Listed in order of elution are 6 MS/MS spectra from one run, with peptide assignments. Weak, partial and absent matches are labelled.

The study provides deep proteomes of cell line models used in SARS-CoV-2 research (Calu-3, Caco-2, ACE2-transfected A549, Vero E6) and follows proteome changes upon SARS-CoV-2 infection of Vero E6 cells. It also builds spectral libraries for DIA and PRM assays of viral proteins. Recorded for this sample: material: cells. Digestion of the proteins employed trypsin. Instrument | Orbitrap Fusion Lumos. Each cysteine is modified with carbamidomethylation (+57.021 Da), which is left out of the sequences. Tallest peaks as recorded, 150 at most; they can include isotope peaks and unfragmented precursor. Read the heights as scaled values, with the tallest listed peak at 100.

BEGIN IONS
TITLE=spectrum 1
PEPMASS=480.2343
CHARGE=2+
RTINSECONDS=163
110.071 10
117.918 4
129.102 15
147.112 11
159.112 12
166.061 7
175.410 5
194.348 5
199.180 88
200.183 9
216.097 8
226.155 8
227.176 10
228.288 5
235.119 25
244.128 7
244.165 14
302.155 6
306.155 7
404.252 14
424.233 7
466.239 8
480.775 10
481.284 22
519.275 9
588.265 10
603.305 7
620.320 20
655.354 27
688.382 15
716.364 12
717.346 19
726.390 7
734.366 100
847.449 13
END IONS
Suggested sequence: no reliable match

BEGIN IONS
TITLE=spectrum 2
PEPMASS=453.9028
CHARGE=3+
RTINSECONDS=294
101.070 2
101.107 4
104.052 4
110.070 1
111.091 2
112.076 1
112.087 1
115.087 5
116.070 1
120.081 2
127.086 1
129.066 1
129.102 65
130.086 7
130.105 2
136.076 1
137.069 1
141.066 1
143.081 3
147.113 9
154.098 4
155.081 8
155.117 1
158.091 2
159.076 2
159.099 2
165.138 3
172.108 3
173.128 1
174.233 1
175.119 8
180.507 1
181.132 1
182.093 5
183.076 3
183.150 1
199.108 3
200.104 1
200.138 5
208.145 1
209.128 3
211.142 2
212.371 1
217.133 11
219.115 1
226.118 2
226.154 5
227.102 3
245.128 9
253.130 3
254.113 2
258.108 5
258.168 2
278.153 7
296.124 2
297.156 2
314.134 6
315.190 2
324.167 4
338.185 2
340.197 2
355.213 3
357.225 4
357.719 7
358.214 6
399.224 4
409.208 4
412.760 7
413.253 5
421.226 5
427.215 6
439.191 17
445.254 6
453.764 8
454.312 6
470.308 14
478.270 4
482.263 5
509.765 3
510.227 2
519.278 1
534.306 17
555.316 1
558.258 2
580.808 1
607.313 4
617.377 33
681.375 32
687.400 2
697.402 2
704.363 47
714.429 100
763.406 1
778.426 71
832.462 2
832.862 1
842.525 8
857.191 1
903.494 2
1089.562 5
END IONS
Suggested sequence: QAAADAKPESLMK (99%)
PTMs: none
Residues the ladder does not order: Q1-A2, S10-L11
Explained peaks: 101.070: a1 | 101.107: immonium K | 104.052: immonium M | 129.102: y1-H2O | 130.086: y1-NH3 | 130.105: y1-H2O isotope | 147.113: y1 | 172.108: a2 | 182.093: b2-H2O | 183.076: b2-NH3 | 200.104: b2 | 253.130: b3-H2O | 254.113: b3-NH3 | 258.108: int. AAD | 278.153: y2 | 296.124: int. PES-H2O | 314.134: int. PES | 324.167: b4-H2O | 439.191: b5-H2O | 478.270: y4 | 509.765: y9^2 | 510.227: b6-H2O | 558.258: int. PESLM | 580.808: y11^2 | 607.313: y5 | 704.363: y6 | 832.462: y7 | 903.494: y8 | 1089.562: y10

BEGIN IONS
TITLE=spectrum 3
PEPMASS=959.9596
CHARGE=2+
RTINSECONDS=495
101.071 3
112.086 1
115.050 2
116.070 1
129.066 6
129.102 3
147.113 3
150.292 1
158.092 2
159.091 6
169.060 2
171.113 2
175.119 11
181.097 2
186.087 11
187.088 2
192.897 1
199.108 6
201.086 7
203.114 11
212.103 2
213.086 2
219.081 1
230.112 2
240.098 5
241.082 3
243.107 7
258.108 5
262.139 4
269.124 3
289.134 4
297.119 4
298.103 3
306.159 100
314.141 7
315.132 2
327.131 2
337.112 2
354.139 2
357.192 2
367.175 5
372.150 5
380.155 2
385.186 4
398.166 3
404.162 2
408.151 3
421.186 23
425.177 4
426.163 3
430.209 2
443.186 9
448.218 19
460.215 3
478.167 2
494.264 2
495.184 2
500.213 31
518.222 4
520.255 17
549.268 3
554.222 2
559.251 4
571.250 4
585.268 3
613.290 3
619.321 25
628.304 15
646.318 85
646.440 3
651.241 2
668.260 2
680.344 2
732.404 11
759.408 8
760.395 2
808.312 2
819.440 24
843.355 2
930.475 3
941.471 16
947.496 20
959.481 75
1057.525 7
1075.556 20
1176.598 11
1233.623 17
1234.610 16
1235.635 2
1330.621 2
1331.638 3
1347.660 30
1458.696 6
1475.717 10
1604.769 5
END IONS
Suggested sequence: unidentified

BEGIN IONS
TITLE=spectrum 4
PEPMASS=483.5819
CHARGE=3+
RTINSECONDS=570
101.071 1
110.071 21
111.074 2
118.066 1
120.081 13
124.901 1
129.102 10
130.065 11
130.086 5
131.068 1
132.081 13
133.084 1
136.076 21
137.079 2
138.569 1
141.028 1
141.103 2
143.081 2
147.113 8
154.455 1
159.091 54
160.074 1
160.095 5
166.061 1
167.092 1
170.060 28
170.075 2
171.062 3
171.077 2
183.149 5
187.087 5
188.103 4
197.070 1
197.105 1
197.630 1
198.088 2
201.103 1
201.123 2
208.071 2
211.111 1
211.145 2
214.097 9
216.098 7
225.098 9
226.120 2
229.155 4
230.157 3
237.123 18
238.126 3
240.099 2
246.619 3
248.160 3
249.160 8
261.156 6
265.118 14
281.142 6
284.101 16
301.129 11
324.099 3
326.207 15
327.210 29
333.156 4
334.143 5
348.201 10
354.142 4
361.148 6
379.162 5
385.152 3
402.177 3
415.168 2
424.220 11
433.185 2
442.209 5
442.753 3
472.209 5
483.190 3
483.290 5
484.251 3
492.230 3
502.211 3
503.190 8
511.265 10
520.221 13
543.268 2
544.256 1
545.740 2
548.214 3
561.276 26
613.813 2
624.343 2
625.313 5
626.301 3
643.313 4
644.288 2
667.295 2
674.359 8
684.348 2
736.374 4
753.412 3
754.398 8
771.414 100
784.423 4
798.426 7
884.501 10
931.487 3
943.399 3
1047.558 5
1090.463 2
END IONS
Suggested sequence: WNTYIPLHYNK (99%)
PTMs: none
Residues the ladder does not order: W1-N2
Explained peaks: 110.071: immonium H | 111.074: immonium H isotope | 129.102: y1-H2O | 130.086: y1-NH3 | 136.076: immonium Y | 137.079: immonium Y isotope | 147.113: y1 | 159.091: immonium W | 160.095: immonium W isotope | 183.149: int. IP-CO | 188.103: int. NT-CO | 198.088: int. NT-H2O | 211.145: int. IP | 216.098: int. NT | 237.123: int. TY-CO | 238.126: int. TY-CO isotope | 261.156: y2 | 265.118: int. TY | 281.142: y4^2 | 284.101: b2-NH3 | 301.129: b2 | 348.201: int. PLH | 361.148: int. NTY-H2O | 379.162: int. NTY | 385.152: b3-NH3 | 402.177: b3 | 424.220: y3 | 442.753: y7^2 | 511.265: int. PLHY | 543.268: y4-H2O | 544.256: y4-NH3 | 548.214: b4-NH3 | 561.276: y4 | 625.313: int. PLHYN | 674.359: y5 | 771.414: y6 | 884.501: y7 | 1047.558: y8

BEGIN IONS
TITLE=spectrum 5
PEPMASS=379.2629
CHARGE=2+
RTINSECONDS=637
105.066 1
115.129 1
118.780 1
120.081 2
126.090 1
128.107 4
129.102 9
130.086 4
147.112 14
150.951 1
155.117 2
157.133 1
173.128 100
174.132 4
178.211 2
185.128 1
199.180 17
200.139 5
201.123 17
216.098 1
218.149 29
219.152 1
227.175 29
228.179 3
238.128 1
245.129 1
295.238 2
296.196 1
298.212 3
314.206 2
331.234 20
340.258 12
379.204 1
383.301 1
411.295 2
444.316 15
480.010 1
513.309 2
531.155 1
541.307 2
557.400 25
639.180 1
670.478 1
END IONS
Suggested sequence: SLLLLAK (95%)
PTMs: none
Residues the ladder does not order: none
Explained peaks: 129.102: y1-H2O | 130.086: y1-NH3 | 147.112: y1 | 157.133: int. LA-CO | 173.128: a2 | 174.132: a2 isotope | 185.128: int. LA | 199.180: int. LL-CO | 200.139: y2-H2O | 201.123: b2 | 218.149: y2 | 219.152: y2 isotope | 227.175: int. LL | 228.179: int. LL isotope | 296.196: b3-H2O | 298.212: int. LLA | 314.206: b3 | 331.234: y3 | 340.258: int. LLL | 411.295: int. LLLA | 444.316: y4 | 557.400: y5 | 670.478: y6

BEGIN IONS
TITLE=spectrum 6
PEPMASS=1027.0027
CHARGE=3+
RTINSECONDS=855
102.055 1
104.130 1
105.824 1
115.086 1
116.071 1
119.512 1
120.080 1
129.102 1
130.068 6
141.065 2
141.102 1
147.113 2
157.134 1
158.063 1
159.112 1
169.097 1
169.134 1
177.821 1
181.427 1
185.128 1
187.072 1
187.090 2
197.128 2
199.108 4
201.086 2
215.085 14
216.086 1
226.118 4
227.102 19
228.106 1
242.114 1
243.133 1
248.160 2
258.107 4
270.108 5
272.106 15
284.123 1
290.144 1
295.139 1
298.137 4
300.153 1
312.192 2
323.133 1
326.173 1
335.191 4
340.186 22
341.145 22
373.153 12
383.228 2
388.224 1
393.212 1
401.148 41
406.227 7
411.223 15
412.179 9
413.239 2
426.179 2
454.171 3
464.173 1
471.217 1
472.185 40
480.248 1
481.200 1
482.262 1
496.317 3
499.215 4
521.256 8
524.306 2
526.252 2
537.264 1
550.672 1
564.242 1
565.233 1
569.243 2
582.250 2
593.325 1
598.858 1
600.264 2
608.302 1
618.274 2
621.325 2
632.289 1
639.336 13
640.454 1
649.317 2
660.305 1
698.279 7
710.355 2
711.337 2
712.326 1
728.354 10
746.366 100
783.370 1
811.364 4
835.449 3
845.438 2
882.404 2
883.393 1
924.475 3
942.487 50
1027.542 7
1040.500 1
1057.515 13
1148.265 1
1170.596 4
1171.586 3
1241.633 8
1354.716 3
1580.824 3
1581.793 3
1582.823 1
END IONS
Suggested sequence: no reliable match